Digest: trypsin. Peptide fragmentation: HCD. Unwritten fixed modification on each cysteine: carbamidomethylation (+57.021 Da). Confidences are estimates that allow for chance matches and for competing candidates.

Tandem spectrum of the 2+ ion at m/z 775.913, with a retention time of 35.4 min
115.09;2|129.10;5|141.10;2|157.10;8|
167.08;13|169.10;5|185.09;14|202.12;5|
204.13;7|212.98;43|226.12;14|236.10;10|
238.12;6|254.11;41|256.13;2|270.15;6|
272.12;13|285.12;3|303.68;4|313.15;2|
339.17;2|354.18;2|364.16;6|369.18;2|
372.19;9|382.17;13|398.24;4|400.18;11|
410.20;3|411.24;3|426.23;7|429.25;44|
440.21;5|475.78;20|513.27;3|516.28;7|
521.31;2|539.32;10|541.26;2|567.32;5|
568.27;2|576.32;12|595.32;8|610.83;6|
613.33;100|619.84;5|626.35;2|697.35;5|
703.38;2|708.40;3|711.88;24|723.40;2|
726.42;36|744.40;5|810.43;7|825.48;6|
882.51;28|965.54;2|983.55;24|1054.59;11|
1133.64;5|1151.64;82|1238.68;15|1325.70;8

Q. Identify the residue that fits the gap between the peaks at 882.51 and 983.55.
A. Gap 101.04: threonine (T), residue mass 101.05.

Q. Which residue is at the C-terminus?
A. Lysine, K.

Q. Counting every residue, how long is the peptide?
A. The peptide has 17 residues.

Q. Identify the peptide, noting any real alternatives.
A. GAPSSPATGVLPSPQGK (99%)

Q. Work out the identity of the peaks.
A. y6 at 613.33 | y12 at 1151.64 | y4 at 429.25 | int. PSS-H2O at 254.11 | y7 at 726.42 | y9 at 882.51 | y10 at 983.55 | y15 2+ at 711.88 | y13 at 1238.68 | int. PS at 185.09 | b3 at 226.12 | int. PS-H2O at 167.08 | b5-H2O at 382.17 | int. PSS at 272.12 | y12 2+ at 576.32 | y11 at 1054.59 | b5 at 400.18 | int. PATGVL at 539.32 | a5 at 372.19 | y14 at 1325.70 | int. GV at 157.10 | y6-H2O at 595.32 | y2 at 204.13 | int. PATGV at 426.23 | y5 at 516.28 | y13-H2O 2+ at 610.83 | y8 at 825.48 | int. APS-H2O at 238.12 | int. PAT at 270.15 | y13 2+ at 619.84 | int. AP at 169.10 | y12-H2O 2+ at 567.32 | int. PSSPA at 440.21 | y1-H2O at 129.10 | y12-H2O at 1133.64 | y7-H2O at 708.40 | y4-H2O at 411.24 | int. PSPQ at 410.20 | int. AP-CO at 141.10 | int. APS at 256.13 | y10-H2O at 965.54 | b7 at 568.27 | int. PSSPAT at 541.26 | b4 at 313.15 | int. PSSP at 369.18